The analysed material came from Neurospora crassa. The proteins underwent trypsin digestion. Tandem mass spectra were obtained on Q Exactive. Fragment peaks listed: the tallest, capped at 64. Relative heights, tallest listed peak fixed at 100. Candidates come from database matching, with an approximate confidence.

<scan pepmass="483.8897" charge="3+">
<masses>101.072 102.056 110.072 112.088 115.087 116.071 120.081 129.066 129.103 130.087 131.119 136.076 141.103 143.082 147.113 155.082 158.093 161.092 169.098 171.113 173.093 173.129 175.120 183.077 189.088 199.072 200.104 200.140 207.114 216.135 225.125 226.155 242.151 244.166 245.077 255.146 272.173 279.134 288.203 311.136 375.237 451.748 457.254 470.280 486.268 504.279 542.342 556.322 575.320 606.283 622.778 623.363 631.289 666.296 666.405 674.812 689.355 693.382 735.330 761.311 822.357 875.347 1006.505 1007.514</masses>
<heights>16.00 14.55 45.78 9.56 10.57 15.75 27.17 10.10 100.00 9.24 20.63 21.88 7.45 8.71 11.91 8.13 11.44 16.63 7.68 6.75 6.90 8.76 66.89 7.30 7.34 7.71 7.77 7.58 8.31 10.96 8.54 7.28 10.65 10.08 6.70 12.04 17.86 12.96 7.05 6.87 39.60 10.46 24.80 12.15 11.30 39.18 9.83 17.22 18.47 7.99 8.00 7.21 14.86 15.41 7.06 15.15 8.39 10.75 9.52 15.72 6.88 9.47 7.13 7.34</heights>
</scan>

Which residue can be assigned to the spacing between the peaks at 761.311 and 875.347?
The interval measures 114.036 and matches asparagine (N), residue mass 114.043.

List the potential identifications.
TSGREDDNAESIR 99%

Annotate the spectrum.
- y(1) +R, 175.120
- y(2) +I, 288.203
- y(3) +S, 375.237
- y(4) +E, 504.279
- y(5) +A, 575.320
- y(6) +N, 689.355
- y(11)²⁺, 631.289
- y(12)²⁺ +S, 674.812
- b(2) +TS, 189.088
- b(7), 761.311
- b(8) +N, 875.347
- y(1)-NH3, 158.093
- y(4)-H2O, 486.268
- y(11)-NH3²⁺, 622.778
- y(12)-NH3²⁺, 666.296
- a(2), 161.092
- immonium E, 102.056
- immonium R-NH3, 112.088

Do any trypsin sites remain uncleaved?
The peptide has 1, after R4.

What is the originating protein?
Uridylate kinase (NCU02812, Q7SEK2), residues 280 to 292.

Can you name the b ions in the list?
b2, b7 and b8.